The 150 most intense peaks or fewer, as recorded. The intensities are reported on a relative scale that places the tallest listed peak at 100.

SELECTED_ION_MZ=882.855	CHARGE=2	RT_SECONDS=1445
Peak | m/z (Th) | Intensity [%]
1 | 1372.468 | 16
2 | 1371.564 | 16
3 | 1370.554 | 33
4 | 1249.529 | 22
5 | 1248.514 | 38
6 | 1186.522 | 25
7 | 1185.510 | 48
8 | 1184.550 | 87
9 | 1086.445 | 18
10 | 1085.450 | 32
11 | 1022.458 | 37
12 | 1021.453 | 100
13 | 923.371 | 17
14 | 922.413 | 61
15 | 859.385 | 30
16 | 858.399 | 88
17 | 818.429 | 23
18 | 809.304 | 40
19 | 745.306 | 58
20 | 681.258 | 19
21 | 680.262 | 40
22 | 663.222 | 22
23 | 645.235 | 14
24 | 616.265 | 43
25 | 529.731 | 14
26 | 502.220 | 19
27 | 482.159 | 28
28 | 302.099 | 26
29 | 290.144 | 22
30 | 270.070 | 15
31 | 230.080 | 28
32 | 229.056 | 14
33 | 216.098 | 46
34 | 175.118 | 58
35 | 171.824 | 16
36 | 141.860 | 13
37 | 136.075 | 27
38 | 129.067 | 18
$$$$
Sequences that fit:
#1 TNDGEYYLENM[Oxidation]EDR (confidence 0.99)
PTMs: oxidation on M11
Chemical formula: C72H105N19O31S
Monoisotopic mass: 1763.6945 Da
Bond coverage: 5 of 13
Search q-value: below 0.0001
Species: Streptococcus pneumoniae
Observed mass: 1763.695 Da
Order taken from the database: T1-N2, D3-E5, Y6-L8, E9-E12
Ions assigned:
1021.453	y8-CH4SO
175.118	y1
745.306	y6-CH4SO
216.098	b2
616.265	y5-CH4SO
809.304	y6
1248.514	y9
1022.458	y8-CH4SO M+1
136.075	imm. Y
302.099	int(DGE)
290.144	y2
663.222	b6-NH3
502.220	y4-CH4SO

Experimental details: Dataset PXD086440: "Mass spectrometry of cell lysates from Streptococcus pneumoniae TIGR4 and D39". Species listed for the study: Streptococcus pneumoniae TIGR4 and Streptococcus pneumoniae D39. Sample conditions: strain: TIGR4; genotype: wild type; material: cell lysate; extract: size-exclusion fractions 4-5, >10 kDa, SDS-PAGE band. Digested with trypsin. The measurements were made on Q Exactive HF.